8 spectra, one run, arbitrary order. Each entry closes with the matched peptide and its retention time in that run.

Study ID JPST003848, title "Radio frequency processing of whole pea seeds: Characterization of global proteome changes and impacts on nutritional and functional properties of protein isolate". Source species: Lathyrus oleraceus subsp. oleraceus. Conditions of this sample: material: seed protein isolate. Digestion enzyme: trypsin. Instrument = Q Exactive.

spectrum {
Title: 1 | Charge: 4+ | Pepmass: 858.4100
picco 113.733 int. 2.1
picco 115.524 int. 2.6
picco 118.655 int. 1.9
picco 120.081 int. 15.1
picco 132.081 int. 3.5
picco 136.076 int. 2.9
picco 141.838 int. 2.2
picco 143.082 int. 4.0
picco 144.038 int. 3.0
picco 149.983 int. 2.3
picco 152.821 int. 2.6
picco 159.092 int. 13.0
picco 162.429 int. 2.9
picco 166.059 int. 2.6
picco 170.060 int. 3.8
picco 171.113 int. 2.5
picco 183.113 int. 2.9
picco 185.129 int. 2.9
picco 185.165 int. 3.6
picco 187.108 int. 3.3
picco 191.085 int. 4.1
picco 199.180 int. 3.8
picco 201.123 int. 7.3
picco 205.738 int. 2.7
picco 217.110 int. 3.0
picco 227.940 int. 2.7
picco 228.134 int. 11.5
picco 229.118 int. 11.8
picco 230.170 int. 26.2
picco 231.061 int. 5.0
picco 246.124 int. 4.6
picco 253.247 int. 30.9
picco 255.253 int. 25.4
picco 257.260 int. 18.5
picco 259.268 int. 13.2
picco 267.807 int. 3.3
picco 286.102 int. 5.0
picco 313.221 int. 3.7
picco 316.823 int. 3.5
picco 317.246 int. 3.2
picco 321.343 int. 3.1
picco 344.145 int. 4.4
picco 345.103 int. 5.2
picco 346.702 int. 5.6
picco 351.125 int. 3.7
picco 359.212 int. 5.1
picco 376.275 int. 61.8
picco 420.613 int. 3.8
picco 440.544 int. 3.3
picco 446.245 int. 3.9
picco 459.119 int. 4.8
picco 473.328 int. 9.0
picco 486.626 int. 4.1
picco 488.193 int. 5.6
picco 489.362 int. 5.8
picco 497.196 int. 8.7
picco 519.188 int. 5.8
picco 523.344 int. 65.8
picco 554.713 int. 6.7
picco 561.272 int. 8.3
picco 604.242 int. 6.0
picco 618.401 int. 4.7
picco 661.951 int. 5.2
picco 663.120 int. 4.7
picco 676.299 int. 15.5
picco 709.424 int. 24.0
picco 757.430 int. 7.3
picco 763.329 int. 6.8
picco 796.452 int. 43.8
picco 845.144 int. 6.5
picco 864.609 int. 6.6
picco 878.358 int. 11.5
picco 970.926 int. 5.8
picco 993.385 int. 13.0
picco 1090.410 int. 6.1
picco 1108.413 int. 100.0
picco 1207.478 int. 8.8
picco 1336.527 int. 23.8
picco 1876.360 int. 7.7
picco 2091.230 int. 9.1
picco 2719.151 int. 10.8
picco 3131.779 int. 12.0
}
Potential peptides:
* (+229.16)-ESDDSDDDVEVILGGIASMNDDISWFK(+229.16), 0.99
Assigned peaks:
- b8+, 1108.41
- y2+, 523.34
- y1+, 376.28
- y4+, 796.45
- cleaved tag, 230.17
- y3+, 709.42
- b10+, 1336.53
- b4+, 676.30
- immonium F, 120.08
- b7+, 993.39
- immonium W, 159.09
- int VE, 229.12
- int LGG, 228.13
- b6+, 878.36
- b9+, 1207.48
- b3+, 561.27
- int IS, 201.12
- b5+, 763.33
- b8-H2O+, 1090.41
- y3-NH3++, 346.70
- int NDD, 345.10
- b1+, 359.21
- int DD, 231.06
- int DVE, 344.15
- b2+, 446.25
- int IS-H2O, 183.11
- int IA, 185.13
- int LG, 171.11
Eluted at 105.8 min

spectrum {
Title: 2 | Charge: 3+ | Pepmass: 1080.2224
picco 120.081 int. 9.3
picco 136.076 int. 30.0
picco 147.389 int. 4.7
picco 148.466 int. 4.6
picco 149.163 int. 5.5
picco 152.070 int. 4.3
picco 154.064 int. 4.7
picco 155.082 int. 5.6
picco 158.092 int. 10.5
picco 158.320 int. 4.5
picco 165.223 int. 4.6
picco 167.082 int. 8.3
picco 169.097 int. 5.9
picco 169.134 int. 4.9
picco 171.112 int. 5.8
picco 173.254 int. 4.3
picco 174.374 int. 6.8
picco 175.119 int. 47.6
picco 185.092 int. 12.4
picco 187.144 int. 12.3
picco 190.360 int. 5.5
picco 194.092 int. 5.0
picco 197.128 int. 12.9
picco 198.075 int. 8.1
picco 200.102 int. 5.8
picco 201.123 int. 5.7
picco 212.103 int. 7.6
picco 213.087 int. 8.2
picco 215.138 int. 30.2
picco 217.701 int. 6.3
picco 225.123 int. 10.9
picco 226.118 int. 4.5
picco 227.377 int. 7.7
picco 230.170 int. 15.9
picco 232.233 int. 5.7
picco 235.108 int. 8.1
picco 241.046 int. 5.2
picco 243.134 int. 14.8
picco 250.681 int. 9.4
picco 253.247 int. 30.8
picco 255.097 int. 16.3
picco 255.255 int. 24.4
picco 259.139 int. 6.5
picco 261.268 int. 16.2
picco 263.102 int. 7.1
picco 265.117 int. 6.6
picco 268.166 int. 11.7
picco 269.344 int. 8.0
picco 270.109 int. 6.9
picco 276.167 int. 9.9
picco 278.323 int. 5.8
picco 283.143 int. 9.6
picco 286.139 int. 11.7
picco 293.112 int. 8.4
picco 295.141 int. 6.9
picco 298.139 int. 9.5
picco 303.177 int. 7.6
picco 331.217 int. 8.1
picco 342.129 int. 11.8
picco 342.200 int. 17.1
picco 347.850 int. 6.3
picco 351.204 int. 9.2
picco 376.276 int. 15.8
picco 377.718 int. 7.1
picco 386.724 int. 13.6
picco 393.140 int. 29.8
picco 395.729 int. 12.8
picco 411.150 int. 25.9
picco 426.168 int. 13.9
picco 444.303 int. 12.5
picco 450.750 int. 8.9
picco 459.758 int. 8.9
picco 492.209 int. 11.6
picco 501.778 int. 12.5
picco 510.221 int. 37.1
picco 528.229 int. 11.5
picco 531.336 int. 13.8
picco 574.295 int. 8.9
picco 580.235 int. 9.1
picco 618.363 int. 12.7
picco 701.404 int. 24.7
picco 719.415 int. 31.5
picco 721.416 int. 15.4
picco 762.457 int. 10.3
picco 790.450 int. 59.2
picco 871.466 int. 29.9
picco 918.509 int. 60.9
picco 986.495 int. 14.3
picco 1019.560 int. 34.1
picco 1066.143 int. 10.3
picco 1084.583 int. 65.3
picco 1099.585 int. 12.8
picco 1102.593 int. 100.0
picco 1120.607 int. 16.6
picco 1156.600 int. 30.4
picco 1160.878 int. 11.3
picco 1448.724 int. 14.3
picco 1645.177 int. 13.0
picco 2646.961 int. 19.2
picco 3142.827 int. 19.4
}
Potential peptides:
* (+229.16)-TLSSTAQTTIEIDSLYEGIDFYATITR, 0.99
Assigned peaks:
- b9-H2O+, 1102.59
- b7+, 918.51
- b6+, 790.45
- y1+, 175.12
- b8+, 1019.56
- b5+, 719.42
- y10+, 1156.60
- immonium Y, 136.08
- y7+, 871.47
- b5-H2O+, 701.40
- b9+, 1120.61
- cleaved tag, 230.17
- y12+, 1448.72
- y8+, 986.50
- int DFY, 426.17
- b3+, 531.34
- y9+, 1099.59
- b4+, 618.36
- b2+, 444.30
- int GID, 286.14
- y1-NH3+, 158.09
- a6+, 762.46
- y2+, 276.17
- immonium F, 120.08
- b1+, 331.22
- y2-NH3+, 259.14
Eluted at 100.2 min

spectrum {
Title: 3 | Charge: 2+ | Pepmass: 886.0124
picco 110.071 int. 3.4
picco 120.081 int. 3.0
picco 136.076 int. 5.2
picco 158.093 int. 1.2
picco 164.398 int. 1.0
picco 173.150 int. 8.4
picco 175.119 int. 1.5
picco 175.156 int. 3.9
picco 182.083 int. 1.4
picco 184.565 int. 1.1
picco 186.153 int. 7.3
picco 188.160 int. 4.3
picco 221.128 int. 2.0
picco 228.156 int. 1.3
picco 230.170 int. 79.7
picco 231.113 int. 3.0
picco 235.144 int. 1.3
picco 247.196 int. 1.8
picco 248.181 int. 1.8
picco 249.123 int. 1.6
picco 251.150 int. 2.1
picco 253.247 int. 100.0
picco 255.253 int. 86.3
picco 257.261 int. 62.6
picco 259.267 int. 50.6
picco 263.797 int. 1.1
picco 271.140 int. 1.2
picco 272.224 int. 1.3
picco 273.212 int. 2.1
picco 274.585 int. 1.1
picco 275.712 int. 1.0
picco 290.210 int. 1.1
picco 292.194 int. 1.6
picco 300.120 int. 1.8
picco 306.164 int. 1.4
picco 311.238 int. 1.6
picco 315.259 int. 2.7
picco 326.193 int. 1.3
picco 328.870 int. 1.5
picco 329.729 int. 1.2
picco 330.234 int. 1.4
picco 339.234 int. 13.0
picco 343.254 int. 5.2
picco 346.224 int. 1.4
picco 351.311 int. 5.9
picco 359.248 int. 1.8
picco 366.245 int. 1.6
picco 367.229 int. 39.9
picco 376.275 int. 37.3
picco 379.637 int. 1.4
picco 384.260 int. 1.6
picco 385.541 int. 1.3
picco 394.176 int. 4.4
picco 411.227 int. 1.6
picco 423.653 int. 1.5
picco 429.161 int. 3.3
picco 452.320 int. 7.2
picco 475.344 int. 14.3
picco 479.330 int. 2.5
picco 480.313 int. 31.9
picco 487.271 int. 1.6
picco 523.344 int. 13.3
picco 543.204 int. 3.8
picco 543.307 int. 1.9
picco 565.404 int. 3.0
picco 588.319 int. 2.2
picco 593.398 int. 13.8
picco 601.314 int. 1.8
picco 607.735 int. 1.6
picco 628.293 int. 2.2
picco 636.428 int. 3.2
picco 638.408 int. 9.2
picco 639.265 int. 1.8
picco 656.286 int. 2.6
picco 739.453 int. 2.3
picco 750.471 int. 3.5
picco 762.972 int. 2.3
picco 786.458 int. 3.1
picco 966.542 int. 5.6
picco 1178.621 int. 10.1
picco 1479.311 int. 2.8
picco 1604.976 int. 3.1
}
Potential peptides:
* (+229.16)-HLLPDSENIFK(+229.16), 0.99
Assigned peaks:
- cleaved tag, 230.17
- b1+, 367.23
- y1+, 376.28
- b2+, 480.31
- b3+, 593.40
- y2+, 523.34
- a1+, 339.23
- y8+, 1178.62
- a2+, 452.32
- y6+, 966.54
- int PDSEN, 543.20
- y4+, 750.47
- immonium H, 110.07
- int PDSE, 429.16
- y3+, 636.43
- immonium F, 120.08
- a3+, 565.40
- int PDSENI, 656.29
- y1-NH3+, 359.25
- int PDS, 300.12
Eluted at 56.2 min

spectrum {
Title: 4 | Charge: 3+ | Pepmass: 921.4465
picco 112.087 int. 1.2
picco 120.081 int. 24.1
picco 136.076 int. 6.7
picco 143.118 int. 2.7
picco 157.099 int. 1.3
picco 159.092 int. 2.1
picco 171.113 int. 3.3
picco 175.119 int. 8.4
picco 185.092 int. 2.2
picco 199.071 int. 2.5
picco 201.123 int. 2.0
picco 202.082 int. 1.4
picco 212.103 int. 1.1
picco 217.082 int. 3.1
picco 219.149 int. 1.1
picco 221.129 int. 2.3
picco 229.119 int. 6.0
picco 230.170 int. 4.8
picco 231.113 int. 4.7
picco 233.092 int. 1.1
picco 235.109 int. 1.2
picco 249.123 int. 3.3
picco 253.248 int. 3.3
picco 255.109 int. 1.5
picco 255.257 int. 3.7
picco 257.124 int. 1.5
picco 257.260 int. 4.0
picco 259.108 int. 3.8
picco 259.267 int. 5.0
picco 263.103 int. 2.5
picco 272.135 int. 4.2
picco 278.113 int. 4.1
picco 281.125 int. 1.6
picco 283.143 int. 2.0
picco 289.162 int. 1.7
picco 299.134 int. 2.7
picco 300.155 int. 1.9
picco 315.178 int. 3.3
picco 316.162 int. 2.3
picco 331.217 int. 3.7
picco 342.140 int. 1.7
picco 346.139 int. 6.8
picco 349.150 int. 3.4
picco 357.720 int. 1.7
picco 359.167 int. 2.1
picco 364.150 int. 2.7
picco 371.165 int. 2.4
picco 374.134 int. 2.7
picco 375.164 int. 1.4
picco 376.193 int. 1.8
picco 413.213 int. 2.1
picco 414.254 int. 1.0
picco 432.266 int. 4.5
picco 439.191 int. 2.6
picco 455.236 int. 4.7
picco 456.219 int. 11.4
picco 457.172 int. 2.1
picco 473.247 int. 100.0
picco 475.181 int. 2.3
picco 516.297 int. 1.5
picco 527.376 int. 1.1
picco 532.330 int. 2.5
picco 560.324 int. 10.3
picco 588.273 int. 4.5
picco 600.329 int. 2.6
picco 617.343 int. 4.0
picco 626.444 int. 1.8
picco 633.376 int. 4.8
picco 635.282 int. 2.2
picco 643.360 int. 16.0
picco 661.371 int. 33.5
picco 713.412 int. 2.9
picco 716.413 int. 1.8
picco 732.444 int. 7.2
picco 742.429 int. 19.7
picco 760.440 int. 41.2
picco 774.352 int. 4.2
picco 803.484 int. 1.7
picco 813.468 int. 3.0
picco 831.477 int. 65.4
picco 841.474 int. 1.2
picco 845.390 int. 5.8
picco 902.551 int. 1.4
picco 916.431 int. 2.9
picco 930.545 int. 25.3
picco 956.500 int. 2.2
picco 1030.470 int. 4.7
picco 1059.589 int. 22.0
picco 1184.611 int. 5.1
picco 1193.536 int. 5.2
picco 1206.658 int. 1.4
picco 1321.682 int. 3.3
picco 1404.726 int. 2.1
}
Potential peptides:
* (+229.16)-TTQTVAVEFDTFYNAAWDPSNR, 0.99
Assigned peaks:
- y4+, 473.25
- b6+, 831.48
- b5+, 760.44
- b4+, 661.37
- b7+, 930.55
- immonium F, 120.08
- b8+, 1059.59
- b5-H2O+, 742.43
- b4-H2O+, 643.36
- y4-NH3+, 456.22
- b3+, 560.32
- y1+, 175.12
- a5+, 732.44
- int FDT-H2O, 346.14
- immonium Y, 136.08
- int VE, 229.12
- y7+, 845.39
- y10+, 1193.54
- cleaved tag, 230.17
- a4+, 633.38
- y4-H2O+, 455.24
- int TF-H2O, 231.11
- y9+, 1030.47
- y5+, 588.27
- b2+, 432.27
- y6+, 774.35
- y2-NH3+, 272.14
- int YN, 278.11
- b1+, 331.22
- int YNA, 349.15
- b10+, 1321.68
- int VA, 171.11
- int TF, 249.12
- int DT, 217.08
- b6-H2O+, 813.47
- y8+, 916.43
- int FDT, 364.15
- int VA-CO, 143.12
- int PSN, 299.13
- int DT-H2O, 199.07
- a3+, 532.33
- int FD, 263.10
- int TF-CO, 221.13
- int PS, 185.09
- b11-H2O+, 1404.73
- y3-NH3+, 359.17
- immonium W, 159.09
- int TV, 201.12
- int AVE, 300.16
- y3+, 376.19
- y2+, 289.16
- a6+, 803.48
- int PSN-H2O, 281.13
- int NAA, 257.12
- b9+, 1206.66
- int SN, 202.08
- a7+, 902.55
- int PS-CO, 157.10
- immonium R-NH3, 112.09
- int FD-CO, 235.11
- b2-H2O+, 414.25
Eluted at 82.4 min

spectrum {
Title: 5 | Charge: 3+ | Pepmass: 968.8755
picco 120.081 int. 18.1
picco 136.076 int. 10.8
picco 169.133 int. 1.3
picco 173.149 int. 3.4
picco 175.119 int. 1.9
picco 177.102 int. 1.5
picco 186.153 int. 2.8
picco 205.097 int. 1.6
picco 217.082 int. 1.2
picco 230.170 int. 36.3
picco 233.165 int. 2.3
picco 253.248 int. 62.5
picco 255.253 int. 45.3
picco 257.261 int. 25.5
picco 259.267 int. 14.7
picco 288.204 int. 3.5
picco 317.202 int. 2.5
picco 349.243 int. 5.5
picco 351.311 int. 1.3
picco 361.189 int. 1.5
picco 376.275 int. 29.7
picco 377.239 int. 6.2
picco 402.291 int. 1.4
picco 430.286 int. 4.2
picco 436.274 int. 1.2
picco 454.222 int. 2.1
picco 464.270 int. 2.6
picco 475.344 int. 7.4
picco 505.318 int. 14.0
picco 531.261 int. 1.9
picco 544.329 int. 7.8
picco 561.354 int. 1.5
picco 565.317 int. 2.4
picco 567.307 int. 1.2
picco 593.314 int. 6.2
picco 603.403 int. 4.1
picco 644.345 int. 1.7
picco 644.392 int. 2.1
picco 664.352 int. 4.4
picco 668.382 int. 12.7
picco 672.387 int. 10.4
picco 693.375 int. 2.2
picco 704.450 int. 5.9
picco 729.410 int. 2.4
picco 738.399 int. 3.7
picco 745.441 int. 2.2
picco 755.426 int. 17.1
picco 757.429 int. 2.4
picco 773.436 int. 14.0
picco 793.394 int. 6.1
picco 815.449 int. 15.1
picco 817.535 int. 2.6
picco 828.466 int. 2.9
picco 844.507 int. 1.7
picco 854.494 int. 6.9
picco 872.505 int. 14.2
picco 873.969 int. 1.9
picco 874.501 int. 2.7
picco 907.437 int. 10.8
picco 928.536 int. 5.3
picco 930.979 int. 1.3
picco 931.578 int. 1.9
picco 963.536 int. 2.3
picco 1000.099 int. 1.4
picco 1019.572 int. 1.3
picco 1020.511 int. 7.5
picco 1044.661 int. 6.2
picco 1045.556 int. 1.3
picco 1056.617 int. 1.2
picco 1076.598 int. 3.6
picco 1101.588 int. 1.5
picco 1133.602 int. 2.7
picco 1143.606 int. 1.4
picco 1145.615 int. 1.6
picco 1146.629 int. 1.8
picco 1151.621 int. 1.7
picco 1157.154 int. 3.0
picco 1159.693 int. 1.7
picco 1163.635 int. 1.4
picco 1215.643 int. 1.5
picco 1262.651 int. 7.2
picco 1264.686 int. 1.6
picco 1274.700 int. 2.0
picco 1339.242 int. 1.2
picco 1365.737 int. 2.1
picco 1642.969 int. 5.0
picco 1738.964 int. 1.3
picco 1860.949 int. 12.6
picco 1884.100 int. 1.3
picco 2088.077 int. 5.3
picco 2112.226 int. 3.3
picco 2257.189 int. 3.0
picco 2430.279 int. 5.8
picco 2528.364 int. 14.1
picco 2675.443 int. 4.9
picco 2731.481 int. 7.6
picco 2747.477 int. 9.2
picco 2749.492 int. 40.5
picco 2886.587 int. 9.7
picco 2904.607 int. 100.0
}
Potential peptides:
* (+229.16)-FSEAENLLEIVRDDLNLTQVK(+229.16), 0.99
Assigned peaks:
- prec+, 2904.61
- cleaved tag, 230.17
- y1+, 376.28
- immonium F, 120.08
- y20+, 2528.36
- b14+, 1860.95
- b6+, 907.44
- b7+, 1020.51
- y2+, 475.34
- b9+, 1262.65
- y7+, 1044.66
- b3+, 593.31
- b1+, 377.24
- b5+, 793.39
- y4+, 704.45
- b19+, 2430.28
- a1+, 349.24
- b16+, 2088.08
- y12+, 1642.97
- b4+, 664.35
- y3+, 603.40
- y16+, 2112.23
- b8+, 1133.60
- y5+, 817.54
- b2+, 464.27
- a3+, 565.32
- y6+, 931.58
- b18++, 1151.62
- y8+, 1159.69
- y20++, 1264.69
- b19++, 1215.64
- b14++, 930.98
- y16++, 1056.62
- a2+, 436.27
Eluted at 95.7 min

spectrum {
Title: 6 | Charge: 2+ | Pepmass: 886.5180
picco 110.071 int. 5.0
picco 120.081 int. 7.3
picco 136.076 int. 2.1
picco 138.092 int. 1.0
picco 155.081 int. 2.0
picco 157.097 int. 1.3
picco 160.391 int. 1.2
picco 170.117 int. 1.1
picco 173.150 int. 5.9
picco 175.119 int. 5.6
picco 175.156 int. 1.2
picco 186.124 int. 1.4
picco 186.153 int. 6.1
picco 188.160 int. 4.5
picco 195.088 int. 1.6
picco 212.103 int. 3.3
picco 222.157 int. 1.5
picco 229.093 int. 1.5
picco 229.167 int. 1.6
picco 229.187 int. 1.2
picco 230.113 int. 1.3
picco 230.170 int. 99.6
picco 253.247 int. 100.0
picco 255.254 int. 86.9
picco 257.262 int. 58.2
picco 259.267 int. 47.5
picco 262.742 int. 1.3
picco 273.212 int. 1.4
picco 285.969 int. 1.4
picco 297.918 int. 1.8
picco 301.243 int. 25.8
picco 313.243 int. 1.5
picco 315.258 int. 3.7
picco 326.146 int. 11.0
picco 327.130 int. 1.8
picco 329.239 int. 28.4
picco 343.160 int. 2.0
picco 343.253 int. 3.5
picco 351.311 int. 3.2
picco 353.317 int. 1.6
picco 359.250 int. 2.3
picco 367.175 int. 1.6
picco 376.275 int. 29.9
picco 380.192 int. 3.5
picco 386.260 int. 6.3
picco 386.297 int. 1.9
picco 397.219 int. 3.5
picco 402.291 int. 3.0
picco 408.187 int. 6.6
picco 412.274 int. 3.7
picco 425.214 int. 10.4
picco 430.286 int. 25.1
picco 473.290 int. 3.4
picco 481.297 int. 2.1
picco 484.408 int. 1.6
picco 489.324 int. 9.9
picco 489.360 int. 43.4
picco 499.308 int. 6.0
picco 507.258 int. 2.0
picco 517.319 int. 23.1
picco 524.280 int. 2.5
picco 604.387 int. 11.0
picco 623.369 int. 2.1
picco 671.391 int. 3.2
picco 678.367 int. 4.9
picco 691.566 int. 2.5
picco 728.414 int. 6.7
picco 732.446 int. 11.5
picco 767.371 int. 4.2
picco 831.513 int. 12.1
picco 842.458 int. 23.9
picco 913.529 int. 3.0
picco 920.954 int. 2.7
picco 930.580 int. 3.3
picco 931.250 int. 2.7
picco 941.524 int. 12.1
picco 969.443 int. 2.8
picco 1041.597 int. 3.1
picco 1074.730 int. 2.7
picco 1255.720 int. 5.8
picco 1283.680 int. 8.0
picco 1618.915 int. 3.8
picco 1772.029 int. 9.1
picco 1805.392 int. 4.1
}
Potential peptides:
* (+229.16)-VTSPGGNVVQDIK(+229.16), 0.99
Assigned peaks:
- cleaved tag, 230.17
- y2+, 489.36
- y1+, 376.28
- b1+, 329.24
- a1+, 301.24
- b2+, 430.29
- b7+, 842.46
- b3+, 517.32
- y5+, 831.51
- b8+, 941.52
- y4+, 732.45
- int PGGN, 326.15
- y3+, 604.39
- int PGGNV, 425.21
- a3+, 489.32
- prec+, 1772.03
- b11+, 1283.68
- b6+, 728.41
- b3-H2O+, 499.31
- y10+, 1255.72
- b2-H2O+, 412.27
- y6+, 930.58
- int PGG, 212.10
- b5+, 671.39
- a8+, 913.53
- a2+, 402.29
- int PGGNVV, 524.28
- y1-NH3+, 359.25
- int VQD, 343.16
- int GGN, 229.09
Eluted at 51.0 min

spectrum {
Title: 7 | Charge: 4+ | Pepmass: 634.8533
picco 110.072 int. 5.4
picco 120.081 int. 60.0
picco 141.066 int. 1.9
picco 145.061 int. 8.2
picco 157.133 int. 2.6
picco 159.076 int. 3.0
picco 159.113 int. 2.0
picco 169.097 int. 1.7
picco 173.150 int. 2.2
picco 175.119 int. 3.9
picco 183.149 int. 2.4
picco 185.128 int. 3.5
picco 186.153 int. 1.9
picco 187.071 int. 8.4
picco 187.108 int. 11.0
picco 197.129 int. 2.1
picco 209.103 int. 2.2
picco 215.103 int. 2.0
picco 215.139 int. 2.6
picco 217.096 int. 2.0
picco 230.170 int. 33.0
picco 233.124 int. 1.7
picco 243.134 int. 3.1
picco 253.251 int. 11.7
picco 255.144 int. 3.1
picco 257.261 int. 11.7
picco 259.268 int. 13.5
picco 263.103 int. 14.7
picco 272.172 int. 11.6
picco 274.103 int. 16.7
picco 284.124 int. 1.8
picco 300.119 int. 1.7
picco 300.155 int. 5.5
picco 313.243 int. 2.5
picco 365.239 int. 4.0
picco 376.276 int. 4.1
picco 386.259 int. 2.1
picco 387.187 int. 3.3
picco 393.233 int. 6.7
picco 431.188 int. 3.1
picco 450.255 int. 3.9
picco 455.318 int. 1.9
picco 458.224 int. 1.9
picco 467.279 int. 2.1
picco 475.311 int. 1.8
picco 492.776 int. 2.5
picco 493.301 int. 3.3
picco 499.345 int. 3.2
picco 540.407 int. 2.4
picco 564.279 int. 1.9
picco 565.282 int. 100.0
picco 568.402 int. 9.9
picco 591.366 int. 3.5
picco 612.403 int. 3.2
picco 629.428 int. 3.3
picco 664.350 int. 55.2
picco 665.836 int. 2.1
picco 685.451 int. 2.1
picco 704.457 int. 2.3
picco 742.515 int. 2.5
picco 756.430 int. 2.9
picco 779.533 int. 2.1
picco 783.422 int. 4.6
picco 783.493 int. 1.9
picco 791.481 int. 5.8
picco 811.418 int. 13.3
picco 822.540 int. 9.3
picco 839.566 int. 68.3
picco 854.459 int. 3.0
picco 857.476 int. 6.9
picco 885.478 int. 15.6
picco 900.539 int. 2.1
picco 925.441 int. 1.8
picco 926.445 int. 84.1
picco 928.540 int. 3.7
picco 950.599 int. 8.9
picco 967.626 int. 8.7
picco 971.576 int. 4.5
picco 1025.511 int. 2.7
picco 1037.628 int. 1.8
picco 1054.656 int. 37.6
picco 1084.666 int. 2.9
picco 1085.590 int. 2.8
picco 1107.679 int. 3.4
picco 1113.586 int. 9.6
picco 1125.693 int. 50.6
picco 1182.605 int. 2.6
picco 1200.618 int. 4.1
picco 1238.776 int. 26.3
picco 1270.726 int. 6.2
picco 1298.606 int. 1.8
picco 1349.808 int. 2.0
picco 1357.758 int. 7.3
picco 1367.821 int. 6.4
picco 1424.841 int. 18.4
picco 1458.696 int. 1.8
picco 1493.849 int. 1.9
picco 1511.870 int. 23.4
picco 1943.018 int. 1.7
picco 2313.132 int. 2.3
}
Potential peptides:
* (+229.16)-YGDVFDVSGELASQPIK(+229.16)PR, 0.99
Assigned peaks:
- b3+, 565.28
- b6+, 926.45
- y5+, 839.57
- immonium F, 120.08
- b4+, 664.35
- y8+, 1125.69
- y7+, 1054.66
- cleaved tag, 230.17
- y9+, 1238.78
- y12+, 1511.87
- y11+, 1424.84
- int SGE, 274.10
- int FD, 263.10
- b5+, 811.42
- y2+, 272.17
- int VS, 187.11
- int PIK(+229.16), 568.40
- y5-NH3+, 822.54
- y6-NH3+, 950.60
- y6+, 967.63
- int GE, 187.07
- int SG, 145.06
- b1+, 393.23
- y10+, 1367.82
- int GEL, 300.16
- a5+, 783.42
- a1+, 365.24
- b2+, 450.26
- y1+, 175.12
- int LA, 185.13
- y8-H2O+, 1107.68
- y3+, 629.43
- int SGEL, 387.19
- y3-NH3+, 612.40
- int EL, 243.13
- y2-NH3+, 255.14
- int AS, 159.08
- b7+, 1025.51
- int EL-CO, 215.14
- int LA-CO, 157.13
- y4+, 742.52
- y10-H2O+, 1349.81
- int VS-CO, 159.11
- int DV, 215.10
- int K(+229.16)P, 455.32
- int AS-H2O, 141.07
- y7-NH3+, 1037.63
- b10+, 1298.61
- int VS-H2O, 169.10
Eluted at 66.4 min

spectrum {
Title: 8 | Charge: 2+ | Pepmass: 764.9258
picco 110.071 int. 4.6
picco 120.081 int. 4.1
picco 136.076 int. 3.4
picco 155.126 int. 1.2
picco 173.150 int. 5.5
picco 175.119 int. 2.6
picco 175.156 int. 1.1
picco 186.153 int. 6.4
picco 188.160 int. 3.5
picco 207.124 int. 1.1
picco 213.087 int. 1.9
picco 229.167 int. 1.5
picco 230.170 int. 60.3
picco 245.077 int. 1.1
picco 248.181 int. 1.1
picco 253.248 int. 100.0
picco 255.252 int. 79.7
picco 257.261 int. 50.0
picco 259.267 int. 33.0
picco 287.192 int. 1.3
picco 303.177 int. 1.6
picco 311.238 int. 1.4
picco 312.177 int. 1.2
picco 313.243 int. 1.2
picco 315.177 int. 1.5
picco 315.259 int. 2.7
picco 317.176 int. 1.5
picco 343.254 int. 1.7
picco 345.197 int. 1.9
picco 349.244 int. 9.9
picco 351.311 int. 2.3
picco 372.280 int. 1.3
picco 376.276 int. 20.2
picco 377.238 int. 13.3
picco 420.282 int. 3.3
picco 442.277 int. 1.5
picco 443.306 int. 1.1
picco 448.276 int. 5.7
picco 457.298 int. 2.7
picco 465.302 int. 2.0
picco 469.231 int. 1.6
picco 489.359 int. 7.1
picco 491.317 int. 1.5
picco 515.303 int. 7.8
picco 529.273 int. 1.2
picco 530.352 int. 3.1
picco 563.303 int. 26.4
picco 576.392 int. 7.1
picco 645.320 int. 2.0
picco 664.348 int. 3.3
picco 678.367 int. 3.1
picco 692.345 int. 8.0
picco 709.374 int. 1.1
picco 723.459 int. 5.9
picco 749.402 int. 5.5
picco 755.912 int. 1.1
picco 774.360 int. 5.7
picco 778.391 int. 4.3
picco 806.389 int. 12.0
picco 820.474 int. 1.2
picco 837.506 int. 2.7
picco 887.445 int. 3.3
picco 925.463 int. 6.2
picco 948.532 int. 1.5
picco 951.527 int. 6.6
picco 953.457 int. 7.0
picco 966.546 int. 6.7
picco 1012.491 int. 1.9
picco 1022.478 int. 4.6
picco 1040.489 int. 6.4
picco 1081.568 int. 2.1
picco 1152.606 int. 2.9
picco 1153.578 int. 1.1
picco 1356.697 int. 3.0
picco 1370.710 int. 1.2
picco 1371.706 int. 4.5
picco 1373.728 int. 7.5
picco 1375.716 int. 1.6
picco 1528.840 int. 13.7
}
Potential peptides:
* (+229.16)-FADENFSLK(+229.16), 0.99
Assigned peaks:
- cleaved tag, 230.17
- b3+, 563.30
- y1+, 376.28
- prec+, 1528.84
- b1+, 377.24
- b5+, 806.39
- a1+, 349.24
- b4+, 692.35
- y2+, 489.36
- y3+, 576.39
- b6+, 953.46
- y6+, 966.55
- b7+, 1040.49
- a6+, 925.46
- y4+, 723.46
- b2+, 448.28
- b7-H2O+, 1022.48
- a5+, 778.39
- immonium F, 120.08
- a2+, 420.28
- a4+, 664.35
- y8+, 1152.61
- y5+, 837.51
- y7+, 1081.57
- a7+, 1012.49
- y6-H2O+, 948.53
- y5-NH3+, 820.47
- prec-H2O++, 755.91
- b8+, 1153.58
Eluted at 59.0 min